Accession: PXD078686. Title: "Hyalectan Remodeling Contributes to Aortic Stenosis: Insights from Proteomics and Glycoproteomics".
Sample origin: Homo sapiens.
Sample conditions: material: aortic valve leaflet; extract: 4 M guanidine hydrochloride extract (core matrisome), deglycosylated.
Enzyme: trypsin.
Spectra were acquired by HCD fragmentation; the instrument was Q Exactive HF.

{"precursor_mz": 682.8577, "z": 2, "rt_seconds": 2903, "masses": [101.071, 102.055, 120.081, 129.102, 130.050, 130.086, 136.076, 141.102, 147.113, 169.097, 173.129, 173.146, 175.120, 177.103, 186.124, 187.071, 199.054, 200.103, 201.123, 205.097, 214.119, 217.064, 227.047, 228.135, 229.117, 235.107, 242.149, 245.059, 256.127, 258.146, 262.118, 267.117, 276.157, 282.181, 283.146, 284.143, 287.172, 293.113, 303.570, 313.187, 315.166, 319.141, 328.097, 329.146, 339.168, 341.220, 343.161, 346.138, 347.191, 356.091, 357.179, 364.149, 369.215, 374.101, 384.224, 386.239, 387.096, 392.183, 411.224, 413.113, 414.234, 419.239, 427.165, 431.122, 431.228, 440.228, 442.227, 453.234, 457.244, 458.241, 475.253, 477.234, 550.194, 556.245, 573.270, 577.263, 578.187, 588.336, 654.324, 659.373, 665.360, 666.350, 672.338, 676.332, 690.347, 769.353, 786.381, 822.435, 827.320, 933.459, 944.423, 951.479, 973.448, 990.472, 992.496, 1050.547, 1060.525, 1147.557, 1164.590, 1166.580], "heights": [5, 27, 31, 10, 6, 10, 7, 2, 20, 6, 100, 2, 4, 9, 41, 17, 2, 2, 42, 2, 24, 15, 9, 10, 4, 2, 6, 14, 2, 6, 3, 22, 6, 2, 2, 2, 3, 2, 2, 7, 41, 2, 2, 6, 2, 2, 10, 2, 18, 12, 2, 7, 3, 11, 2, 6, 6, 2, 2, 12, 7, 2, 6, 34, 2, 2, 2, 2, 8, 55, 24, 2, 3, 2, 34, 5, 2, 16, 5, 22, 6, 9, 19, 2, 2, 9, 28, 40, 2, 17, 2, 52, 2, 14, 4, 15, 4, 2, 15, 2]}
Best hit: SLNVEYAIQAEK
Conf.: secure
Explained intensity: 57% | Backbone bonds with an ion: 10 of 11 | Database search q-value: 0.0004 | Source protein: Versican core protein (VCAN, P13611) | Position in protein: 1853-1864 | Peptide ends: one end was not made by the enzyme
Peak identities: 147.113: y1; 276.157: y2; 347.191: y3; 475.253: y4; 588.336: y5; 659.373: y6; 822.435: y7; 951.479: y8; 1050.547: y9; 1164.590: y10; 201.123: b2; 315.166: b3; 414.234: b4; 129.102: y1-H2O; 130.086: y1-NH3; 258.146: y2-H2O; 457.244: y4-H2O; 1147.557: y10-NH3; 173.129: a2; 287.172: a3; 386.239: a4; 186.124: int(NV-CO); 200.103: int(QA); 214.119: int(NV); 228.135: int(LN); 229.117: int(VE); 235.107: int(YA); 242.149: int(IQ); 293.113: int(EY); 313.187: int(AIQ); 329.146: int(QAE); 343.161: int(NVE); 346.138: int(EYA-H2O); 364.149: int(EYA); 384.224: int(AIQA); 392.183: int(VEY); 442.227: int(IQAE); 477.234: int(EYAI); 101.071: imm. Q; 102.055: imm. E; 136.076: imm. Y